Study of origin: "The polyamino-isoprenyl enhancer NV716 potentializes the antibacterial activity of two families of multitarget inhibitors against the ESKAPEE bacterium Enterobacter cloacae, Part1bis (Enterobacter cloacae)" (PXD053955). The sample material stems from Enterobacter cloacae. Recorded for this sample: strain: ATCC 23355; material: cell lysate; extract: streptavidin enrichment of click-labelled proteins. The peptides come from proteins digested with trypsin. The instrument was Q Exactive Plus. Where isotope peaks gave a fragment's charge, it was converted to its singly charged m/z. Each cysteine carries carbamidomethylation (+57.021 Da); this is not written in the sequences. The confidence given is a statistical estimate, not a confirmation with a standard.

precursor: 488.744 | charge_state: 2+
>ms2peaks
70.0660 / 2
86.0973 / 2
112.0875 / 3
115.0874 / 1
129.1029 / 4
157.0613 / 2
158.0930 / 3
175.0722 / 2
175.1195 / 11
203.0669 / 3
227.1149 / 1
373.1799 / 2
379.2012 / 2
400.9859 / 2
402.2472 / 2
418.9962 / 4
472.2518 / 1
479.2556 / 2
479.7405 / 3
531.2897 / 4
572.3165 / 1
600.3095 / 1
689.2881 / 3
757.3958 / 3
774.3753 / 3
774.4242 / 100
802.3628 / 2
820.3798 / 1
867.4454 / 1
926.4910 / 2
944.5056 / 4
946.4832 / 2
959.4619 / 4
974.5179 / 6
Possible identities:
1) SDSRENLR - firm, 99%
Modifications: none
Elemental formula: C37H65N15O16
Intensity explained: 75%
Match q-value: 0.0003
Protein: Pyruvate dehydrogenase E1 component (aceE, A0A330GE00)
Location: 832-839
Taxon: Enterobacter cloacae
Neutral mass: 975.473 Da
Identified fragments: 175.1195 is y1 | 402.2472 is y3 | 531.2897 is y4 | 774.4242 is y6 | 203.0669 is b2 | 689.2881 is b6 | 158.0930 is y1-NH3 | 757.3958 is y6-NH3 | 379.2012 is y6-NH3^2 | 175.0722 is a2 | 479.7405 is prec-H2O^2 | 86.0973 is imm. L/I | 112.0875 is imm. R-NH3